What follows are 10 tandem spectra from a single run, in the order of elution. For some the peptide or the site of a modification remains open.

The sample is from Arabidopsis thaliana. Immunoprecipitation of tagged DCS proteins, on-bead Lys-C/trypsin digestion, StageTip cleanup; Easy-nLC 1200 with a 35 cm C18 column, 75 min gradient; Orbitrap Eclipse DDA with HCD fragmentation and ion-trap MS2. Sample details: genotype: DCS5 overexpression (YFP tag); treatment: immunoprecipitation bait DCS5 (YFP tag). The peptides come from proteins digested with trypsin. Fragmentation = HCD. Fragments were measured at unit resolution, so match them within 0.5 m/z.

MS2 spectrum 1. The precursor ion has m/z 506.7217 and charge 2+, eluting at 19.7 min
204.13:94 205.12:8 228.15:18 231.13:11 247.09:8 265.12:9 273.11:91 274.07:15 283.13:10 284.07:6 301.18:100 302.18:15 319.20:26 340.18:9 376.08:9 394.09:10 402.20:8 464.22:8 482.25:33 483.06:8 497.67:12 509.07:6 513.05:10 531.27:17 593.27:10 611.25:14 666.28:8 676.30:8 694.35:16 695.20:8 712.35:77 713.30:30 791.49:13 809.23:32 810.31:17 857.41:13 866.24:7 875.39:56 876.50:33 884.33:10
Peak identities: {"204.13": "y(2) +GK", "319.20": "y(3) +D", "482.25": "y(4) +Y", "611.25": "y(5) +E", "712.35": "y(6) +T", "875.39": "y(7) +Y", "301.18": "b(2) +HY", "402.20": "b(3) +T", "531.27": "b(4) +E", "694.35": "b(5) +Y", "809.23": "b(6) +D", "866.24": "b(7) +G", "464.22": "y(4)-H2O", "593.27": "y(5)-H2O", "857.41": "y(7)-H2O", "283.13": "b(2)-H2O", "676.30": "b(5)-H2O", "273.11": "a(2)", "666.28": "a(5)", "497.67": "precursor-H2O 2+", "483.06": "y(4) isotope", "695.20": "b(5) isotope", "713.30": "y(6) isotope", "810.31": "b(6) isotope", "876.50": "y(7) isotope"}
Candidates, best first:
1. HYTEYDGK - very high
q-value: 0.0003
Species: Arabidopsis thaliana

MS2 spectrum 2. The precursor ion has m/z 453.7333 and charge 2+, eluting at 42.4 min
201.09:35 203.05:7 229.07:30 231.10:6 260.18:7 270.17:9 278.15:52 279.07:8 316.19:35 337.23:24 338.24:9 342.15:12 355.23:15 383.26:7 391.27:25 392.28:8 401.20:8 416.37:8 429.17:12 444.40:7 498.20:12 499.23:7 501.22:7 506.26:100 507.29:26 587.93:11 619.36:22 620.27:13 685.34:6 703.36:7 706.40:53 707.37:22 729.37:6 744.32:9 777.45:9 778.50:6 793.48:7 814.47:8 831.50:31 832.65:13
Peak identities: {"278.15": "y(2) +MK", "391.27": "y(3) +L", "506.26": "y(4) +D", "619.36": "y(5) +I", "706.40": "y(6) +S", "777.45": "y(7) +A", "201.09": "b(2) +EA", "401.20": "b(4) +SI", "270.17": "b(3)-H2O", "383.26": "b(4)-H2O", "498.20": "b(5)-H2O", "392.28": "y(3) isotope", "507.29": "y(4) isotope", "707.37": "y(6) isotope"}
Candidates, best first:
1. EASIDLMK - very high
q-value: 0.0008

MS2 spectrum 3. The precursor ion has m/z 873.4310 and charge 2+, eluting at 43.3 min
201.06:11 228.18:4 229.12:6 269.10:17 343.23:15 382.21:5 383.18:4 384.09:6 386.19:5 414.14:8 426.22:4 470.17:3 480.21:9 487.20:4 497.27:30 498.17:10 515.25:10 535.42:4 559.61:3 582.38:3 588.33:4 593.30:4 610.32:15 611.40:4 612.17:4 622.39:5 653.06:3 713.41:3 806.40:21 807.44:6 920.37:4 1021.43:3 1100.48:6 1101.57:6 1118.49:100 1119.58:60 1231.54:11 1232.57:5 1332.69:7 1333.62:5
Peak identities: {"535.42": "y(5)", "622.39": "y(6) +S", "806.40": "y(8) +PS", "920.37": "y(9) +N", "1021.43": "y(10) +T", "1118.49": "y(11) +P", "1231.54": "y(12) +I", "1332.69": "y(13) +T", "229.12": "b(2) +DI", "343.23": "b(3) +N", "414.14": "b(4) +A", "515.25": "b(5) +T", "1100.48": "y(11)-H2O", "1101.57": "y(11)-NH3", "497.27": "b(5)-H2O", "610.32": "b(6)-H2O", "201.06": "a(2)", "386.19": "a(4)", "487.20": "a(5)", "807.44": "y(8) isotope", "1119.58": "y(11) isotope", "1232.57": "y(12) isotope", "1333.62": "y(13) isotope"}
Candidates, best first:
1. DINATIPTNPSSETASK - very high
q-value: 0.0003

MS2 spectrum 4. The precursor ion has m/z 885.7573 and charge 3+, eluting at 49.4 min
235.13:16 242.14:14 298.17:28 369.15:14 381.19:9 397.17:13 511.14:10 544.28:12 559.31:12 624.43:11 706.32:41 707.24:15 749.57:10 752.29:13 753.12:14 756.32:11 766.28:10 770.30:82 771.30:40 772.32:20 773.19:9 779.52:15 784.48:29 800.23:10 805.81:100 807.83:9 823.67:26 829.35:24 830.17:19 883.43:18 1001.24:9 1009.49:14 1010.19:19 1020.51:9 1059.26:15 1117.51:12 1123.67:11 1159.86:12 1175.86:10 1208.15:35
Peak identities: {"381.19": "y(3) +M(+15.99)SK", "544.28": "y(4) +Y", "770.30": "y(6) +PE", "883.43": "y(7) +I", "1020.51": "y(8) +H", "1117.51": "y(9) +P", "559.31": "y(9) 2+", "1009.49": "y(17) 2+", "1059.26": "y(18) 2+ +V", "706.32": "y(18) 3+", "1123.67": "y(19) 2+ +E", "749.57": "y(19) 3+", "805.81": "y(21) 3+ +PA", "242.14": "b(3) +GLA", "752.29": "y(6)-H2O", "771.30": "y(6) isotope"}
Candidates, best first:
1. GLAPAEVDEDGKEINPHIPEYM(+15.99)SK - very high
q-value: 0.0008

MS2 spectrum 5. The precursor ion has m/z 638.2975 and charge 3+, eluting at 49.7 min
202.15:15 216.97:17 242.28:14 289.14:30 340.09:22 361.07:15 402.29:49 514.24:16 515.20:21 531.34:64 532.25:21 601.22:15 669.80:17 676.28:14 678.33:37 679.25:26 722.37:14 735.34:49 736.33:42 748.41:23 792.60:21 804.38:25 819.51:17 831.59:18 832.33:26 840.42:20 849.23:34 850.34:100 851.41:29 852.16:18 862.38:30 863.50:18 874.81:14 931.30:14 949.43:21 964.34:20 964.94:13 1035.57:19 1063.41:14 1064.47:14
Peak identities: {"289.14": "y(2) +NR", "402.29": "y(3) +L", "531.34": "y(4) +E", "678.33": "y(5) +F", "735.34": "y(6) +G", "850.34": "y(7) +N(+0.98)", "964.34": "y(8) +N", "792.60": "y(13) 2+", "849.23": "y(14) 2+ +L", "216.97": "b(2) +SE", "601.22": "b(5) +LRD", "748.41": "b(6) +F", "862.38": "b(7) +N", "949.43": "b(8) +S", "1063.41": "b(9) +N", "514.24": "y(4)-NH3", "832.33": "y(7)-H2O", "851.41": "y(7) isotope", "863.50": "b(7) isotope"}
Candidates, best first:
1. SELRDFNSNN(+0.98)GFELNR - high

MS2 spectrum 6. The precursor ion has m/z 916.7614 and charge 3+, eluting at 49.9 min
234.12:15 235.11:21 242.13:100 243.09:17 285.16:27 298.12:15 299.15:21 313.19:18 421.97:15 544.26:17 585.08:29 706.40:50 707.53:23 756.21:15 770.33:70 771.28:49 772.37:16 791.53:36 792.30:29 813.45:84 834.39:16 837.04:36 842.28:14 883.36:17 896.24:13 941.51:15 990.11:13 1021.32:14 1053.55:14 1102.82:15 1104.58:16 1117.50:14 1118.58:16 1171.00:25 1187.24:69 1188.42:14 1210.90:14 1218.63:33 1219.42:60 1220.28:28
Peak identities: {"234.12": "y(2) +SK", "544.26": "y(4) +YM(+15.99)", "770.33": "y(6) +PE", "883.36": "y(7) +I", "1117.50": "y(9) +PH", "1218.63": "y(21) 2+", "242.13": "b(3) +AGL", "313.19": "b(4) +A", "990.11": "b(19) 2+", "1102.82": "b(21) 2+ +PE", "285.16": "a(4)"}
Candidates, best first:
1. AGLAPAEVDEDGKEINPHIPEYM(+15.99)SK plus a sodium ion in place of a proton (+21.982 Da), site not determined - low

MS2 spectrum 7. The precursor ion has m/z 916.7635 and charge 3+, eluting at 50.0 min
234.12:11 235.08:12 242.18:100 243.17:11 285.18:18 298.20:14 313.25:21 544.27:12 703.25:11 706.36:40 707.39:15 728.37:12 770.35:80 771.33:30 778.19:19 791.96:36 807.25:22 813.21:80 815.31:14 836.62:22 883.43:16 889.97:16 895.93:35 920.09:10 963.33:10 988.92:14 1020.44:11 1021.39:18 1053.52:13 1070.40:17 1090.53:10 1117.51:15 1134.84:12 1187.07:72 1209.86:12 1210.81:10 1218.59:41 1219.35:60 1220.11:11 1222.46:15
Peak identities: {"234.12": "y(2) +SK", "544.27": "y(4) +YM(+15.99)", "770.35": "y(6) +PE", "883.43": "y(7) +I", "1020.44": "y(8) +H", "1117.51": "y(9) +P", "963.33": "y(16) 2+", "1070.40": "y(18) 2+ +VD", "1134.84": "y(19) 2+ +E", "1218.59": "y(21) 2+ +PA", "836.62": "y(22) 3+ +A", "242.18": "b(3) +AGL", "313.25": "b(4) +A", "1090.53": "b(11)", "703.25": "b(14) 2+ +GKE", "728.37": "y(12)-H2O 2+", "285.18": "a(4)", "771.33": "y(6) isotope"}
Candidates, best first:
1. AGLAPAEVDEDGKEINPHIPEYM(+15.99)SK, carrying a sodium ion in place of a proton (+21.982 Da) at an undetermined site - high

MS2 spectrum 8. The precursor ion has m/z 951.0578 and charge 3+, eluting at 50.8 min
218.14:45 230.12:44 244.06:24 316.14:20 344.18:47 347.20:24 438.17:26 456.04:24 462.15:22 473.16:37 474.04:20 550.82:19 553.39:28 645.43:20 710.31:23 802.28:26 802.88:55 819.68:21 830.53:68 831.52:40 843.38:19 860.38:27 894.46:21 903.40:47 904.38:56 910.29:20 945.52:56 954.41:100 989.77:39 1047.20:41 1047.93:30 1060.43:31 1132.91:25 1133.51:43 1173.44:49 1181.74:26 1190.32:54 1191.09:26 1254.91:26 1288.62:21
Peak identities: {"218.14": "y(2) +AK", "347.20": "y(3) +E", "462.15": "y(4) +D", "830.53": "y(7) +LRV", "945.52": "y(8) +D", "1060.43": "y(9) +D", "1173.44": "y(10) +L", "1288.62": "y(11) +D", "802.28": "y(14) 2+ +GEE", "860.38": "y(15) 2+ +D", "903.40": "y(16) 2+ +S", "989.77": "y(18) 2+ +AT", "1047.20": "y(19) 2+ +D", "1132.91": "y(21) 2+ +GD", "1190.32": "y(22) 2+ +N", "1254.91": "y(23) 2+ +E", "230.12": "b(2) +N(+0.98)N", "344.18": "b(3) +N", "473.16": "b(4) +E", "894.46": "y(16)-H2O 2+", "316.14": "a(3)", "831.52": "y(7) isotope"}
Candidates, best first:
1. N(+0.98)NNENGDDATSDGEEDLDDLRVDEAK - low
2. NN(+0.98)NENGDDATSDGEEDLDDLRVDEAK - low

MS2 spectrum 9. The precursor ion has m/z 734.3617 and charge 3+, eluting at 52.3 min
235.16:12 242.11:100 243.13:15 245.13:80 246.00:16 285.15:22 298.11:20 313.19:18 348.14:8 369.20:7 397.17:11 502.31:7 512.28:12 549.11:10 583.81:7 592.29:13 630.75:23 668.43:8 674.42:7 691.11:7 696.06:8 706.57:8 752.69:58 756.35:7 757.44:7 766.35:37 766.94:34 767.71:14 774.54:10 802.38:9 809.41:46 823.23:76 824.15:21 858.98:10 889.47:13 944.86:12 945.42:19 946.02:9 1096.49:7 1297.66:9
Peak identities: {"245.13": "y(2) +PE", "592.29": "y(5) +PHI", "945.42": "y(17) 2+", "242.11": "b(3) +AGL", "313.19": "b(4) +A", "802.38": "y(7)-NH3", "285.15": "a(4)"}
Candidates, best first:
1. AGLAPAEVDEDGKEINPHIPE - high
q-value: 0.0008

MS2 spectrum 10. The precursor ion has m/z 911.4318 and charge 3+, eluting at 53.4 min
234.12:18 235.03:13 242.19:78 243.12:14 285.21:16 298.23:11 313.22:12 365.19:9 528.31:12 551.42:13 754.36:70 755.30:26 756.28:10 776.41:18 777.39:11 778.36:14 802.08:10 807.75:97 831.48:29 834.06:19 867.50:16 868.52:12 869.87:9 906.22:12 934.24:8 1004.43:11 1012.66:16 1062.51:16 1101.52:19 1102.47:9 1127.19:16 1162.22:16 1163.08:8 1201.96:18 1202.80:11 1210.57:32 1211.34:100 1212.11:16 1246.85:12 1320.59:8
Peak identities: {"234.12": "y(2) +SK", "365.19": "y(3) +M", "528.31": "y(4) +Y", "754.36": "y(6) +PE", "867.50": "y(7) +I", "1004.43": "y(8) +H", "1101.52": "y(9) +P", "551.42": "y(9) 2+", "1012.66": "y(17) 2+", "1162.22": "y(20) 2+ +AEV", "1210.57": "y(21) 2+ +P", "242.19": "b(3) +AGL", "313.22": "b(4) +A", "834.06": "b(23) 3+", "285.21": "a(4)", "755.30": "y(6) isotope", "1102.47": "y(9) isotope"}
Candidates, best first:
1. AGLAPAEVDEDGKEINPHIPEYMSK, carrying a sodium ion in place of a proton (+21.982 Da) at an undetermined site - low